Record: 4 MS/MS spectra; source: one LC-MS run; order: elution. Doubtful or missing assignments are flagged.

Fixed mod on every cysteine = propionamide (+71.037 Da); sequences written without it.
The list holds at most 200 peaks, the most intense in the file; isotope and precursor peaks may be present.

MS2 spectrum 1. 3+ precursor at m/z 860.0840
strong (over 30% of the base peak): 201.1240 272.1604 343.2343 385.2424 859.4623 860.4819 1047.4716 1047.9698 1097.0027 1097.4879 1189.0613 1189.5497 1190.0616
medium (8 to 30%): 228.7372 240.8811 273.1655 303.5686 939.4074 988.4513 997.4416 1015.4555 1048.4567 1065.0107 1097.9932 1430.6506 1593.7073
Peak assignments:
b3	272.1604
b3 isotope	273.1655
b4	385.2424
y9	1048.4567
b18²⁺	1065.0107
Suggested sequence: LGTINERPEFQKDPTWSETGDR selected as M+2 [20%] / LGTIN(+0.98)ERPEFQKDPTWSETGDR selected as M+1 [10%] / LGTINERPEFQ(+0.98)KDPTWSETGDR selected as M+1 [5%] / another sequence or form [65%]
Deamidation and a 13C precursor both add about 1 Da.
Neutral mass: 2577.230 Da (M+2 peak)

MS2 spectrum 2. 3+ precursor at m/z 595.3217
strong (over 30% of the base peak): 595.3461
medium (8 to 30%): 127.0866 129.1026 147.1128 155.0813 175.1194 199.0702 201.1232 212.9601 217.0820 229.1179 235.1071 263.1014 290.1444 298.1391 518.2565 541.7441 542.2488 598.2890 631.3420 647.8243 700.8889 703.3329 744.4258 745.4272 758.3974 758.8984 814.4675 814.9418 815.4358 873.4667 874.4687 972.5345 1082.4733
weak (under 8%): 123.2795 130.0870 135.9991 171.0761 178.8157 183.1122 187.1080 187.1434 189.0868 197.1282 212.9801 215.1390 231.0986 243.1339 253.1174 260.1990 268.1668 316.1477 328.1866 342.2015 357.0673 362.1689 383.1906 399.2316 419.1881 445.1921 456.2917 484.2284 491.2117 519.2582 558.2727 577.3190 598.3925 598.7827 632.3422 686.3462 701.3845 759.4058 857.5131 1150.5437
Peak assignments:
a2	127.0866
y1-H2O	129.1026
y1-NH3	130.0870
y1	147.1128
b2	155.0813
y3²⁺	187.1434
y2	260.1990
b3	268.1668
internal-LDL	342.2015
b4	383.1906
y6	598.3925
y13²⁺	700.8889
y13²⁺ isotope	701.3845
y14²⁺	758.3974
y14²⁺ isotope	758.8984
y14²⁺ 2nd isotope	759.4058
y8	814.4675
y15²⁺	814.9418
Suggested sequence: GPLDLDETKDTPAGLLK selected as M+1 [99%]
Modified residues: none; Intensity explained: 24%; Source protein: Cullin 7 (CUL7, E1BK00); Neutral mass: 1782.943 Da (M+1 peak)

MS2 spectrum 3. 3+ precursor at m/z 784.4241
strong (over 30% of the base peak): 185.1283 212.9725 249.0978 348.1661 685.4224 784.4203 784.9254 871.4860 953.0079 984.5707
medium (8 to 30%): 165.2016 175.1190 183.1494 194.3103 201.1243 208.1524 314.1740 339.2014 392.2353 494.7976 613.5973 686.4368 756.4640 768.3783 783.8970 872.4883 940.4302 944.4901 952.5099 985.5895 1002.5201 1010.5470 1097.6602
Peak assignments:
b2	185.1283
b3	314.1740
internal-PIQ	339.2014
y6	685.4224
y7	756.4640
b7	768.3783
y8	871.4860
y8 isotope	872.4883
y9	984.5707
y19-NH3²⁺	1010.5470
y10	1097.6602
Suggested sequence: LAEPQTQGNSQVLLDAPIQLSK selected as M+1 [70%] / LAEPQTQGN(+0.98)SQVLLDAPIQLSK [15%] / another sequence or form [15%]
Deamidation and a 13C precursor both add about 1 Da.
Source protein: ATP-binding cassette sub-family F member 3 (ABCF3, A4FUE2); Neutral mass: 2350.250 Da (M+1 peak)

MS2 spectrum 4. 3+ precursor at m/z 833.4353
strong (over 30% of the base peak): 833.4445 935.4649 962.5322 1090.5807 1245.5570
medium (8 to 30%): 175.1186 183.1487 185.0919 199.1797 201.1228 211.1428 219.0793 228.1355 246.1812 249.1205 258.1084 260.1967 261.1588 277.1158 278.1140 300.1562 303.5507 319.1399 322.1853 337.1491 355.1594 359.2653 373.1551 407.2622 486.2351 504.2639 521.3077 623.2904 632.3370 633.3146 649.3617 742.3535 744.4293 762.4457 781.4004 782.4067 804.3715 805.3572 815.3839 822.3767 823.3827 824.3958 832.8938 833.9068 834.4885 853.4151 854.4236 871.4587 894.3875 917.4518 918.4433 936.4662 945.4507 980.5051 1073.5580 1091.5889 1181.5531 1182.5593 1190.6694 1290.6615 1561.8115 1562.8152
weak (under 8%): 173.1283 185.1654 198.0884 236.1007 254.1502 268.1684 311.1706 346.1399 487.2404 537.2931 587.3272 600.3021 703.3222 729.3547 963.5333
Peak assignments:
internal-TV-CO	173.1283
internal-IP-CO	183.1487
internal-PS	185.0919
internal-TV	201.1228
internal-IP	211.1428
b2	219.0793
internal-QE	258.1084
y2	260.1967
y4²⁺	261.1588
internal-FGN	319.1399
b4-H2O	373.1551
y3	407.2622
b5-H2O	486.2351
b5-H2O isotope	487.2404
y4	521.3077
y9-NH3²⁺	537.2931
y5-NH3	632.3370
b6-H2O	633.3146
y5	649.3617
y6	762.4457
y14²⁺	781.4004
b8-H2O	804.3715
b8-NH3	805.3572
b8	822.3767
b8 isotope	823.3827
b9-CH4SO	871.4587
b9-H2O	917.4518
b9-NH3	918.4433
b9	935.4649
b9 isotope	936.4662
y8	962.5322
y8 isotope	963.5333
y9-NH3	1073.5580
y9	1090.5807
y9 isotope	1091.5889
y14	1561.8115
y14 isotope	1562.8152
Suggested sequence: M(+15.99)AATLFGNIPSSTVQEALQNFLK selected as M+2 [90%]
Modified residues: oxidation on M1; Intensity explained: 48%; Source protein: Regulator of microtubule dynamics protein 2 (RMDN2, Q2TBQ7); Neutral mass: 2497.284 Da (M+2 peak)

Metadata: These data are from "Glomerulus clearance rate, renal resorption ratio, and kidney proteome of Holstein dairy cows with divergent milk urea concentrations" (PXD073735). Biological source: Bos taurus. Sample conditions: strain: German Holstein; material: kidney cortex and medulla; medium: total mixed ration, 15% crude protein. Proteins were digested with trypsin. Source instrument: Q Exactive HF.